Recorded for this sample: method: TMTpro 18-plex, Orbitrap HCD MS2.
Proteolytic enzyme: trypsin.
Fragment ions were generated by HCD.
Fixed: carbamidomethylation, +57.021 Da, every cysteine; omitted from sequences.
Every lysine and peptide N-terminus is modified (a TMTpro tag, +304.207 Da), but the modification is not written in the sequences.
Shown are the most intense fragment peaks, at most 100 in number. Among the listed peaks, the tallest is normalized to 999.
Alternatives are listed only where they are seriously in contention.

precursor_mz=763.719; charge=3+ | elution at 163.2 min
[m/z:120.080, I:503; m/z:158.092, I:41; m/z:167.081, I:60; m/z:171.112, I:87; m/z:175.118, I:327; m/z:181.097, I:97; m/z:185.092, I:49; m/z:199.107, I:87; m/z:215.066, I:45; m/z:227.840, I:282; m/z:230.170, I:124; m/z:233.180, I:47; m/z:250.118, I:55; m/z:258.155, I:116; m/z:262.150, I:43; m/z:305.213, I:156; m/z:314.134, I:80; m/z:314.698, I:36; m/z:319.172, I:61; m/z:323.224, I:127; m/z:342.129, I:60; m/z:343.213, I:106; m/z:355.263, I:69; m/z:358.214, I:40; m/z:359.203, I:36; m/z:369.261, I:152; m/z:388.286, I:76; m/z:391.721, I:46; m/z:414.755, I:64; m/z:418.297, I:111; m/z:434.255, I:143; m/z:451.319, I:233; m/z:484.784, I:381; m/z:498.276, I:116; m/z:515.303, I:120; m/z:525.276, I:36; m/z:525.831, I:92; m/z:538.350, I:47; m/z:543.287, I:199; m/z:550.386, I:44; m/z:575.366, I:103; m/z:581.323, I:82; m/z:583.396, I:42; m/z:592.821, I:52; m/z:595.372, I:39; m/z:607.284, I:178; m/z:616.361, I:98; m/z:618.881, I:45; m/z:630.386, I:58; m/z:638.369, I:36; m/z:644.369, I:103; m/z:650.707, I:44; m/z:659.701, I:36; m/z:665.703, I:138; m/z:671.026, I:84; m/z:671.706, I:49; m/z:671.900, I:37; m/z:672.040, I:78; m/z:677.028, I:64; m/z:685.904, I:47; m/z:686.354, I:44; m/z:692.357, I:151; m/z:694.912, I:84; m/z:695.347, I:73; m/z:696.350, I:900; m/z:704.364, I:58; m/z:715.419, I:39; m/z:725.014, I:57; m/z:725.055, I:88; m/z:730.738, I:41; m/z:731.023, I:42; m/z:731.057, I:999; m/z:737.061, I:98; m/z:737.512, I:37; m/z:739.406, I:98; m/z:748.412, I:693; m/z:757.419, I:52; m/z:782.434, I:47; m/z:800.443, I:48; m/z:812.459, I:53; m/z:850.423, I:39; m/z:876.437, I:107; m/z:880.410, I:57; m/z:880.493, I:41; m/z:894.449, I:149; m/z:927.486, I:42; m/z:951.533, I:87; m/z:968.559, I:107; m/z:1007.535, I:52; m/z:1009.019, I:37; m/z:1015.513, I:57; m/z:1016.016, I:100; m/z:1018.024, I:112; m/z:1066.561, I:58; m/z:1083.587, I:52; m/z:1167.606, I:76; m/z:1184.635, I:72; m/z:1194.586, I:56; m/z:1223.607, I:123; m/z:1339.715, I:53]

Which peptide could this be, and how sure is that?
EFDPTITDAS(ph)LSLPSRR
How sure: almost certain

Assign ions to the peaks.
175.118	y1
515.303	y4
258.155	y4^2
314.698	y5^2
715.419	y6
358.214	y6^2
414.755	y7^2
434.255	b1
581.323	b2
696.350	b3
894.449	b5
1007.535	b6
1223.607	b8
158.092	y1-NH3
498.276	y4-NH3
968.559	y9-H3PO4
484.784	y9-H3PO4^2
1083.587	y10-H3PO4
1184.635	y11-H3PO4
592.821	y11-H3PO4^2
748.412	y14-H3PO4^2
876.437	b5-H2O
731.057	parent-H3PO4^3
167.081	int PS-H2O
171.112	int PT-CO
181.097	int PT-H2O
185.092	int PS
199.107	int PT
314.134	int DPT
120.080	Imm-F
305.213	cleaved tag

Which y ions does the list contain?
y1, y4, y5, y6 and y7.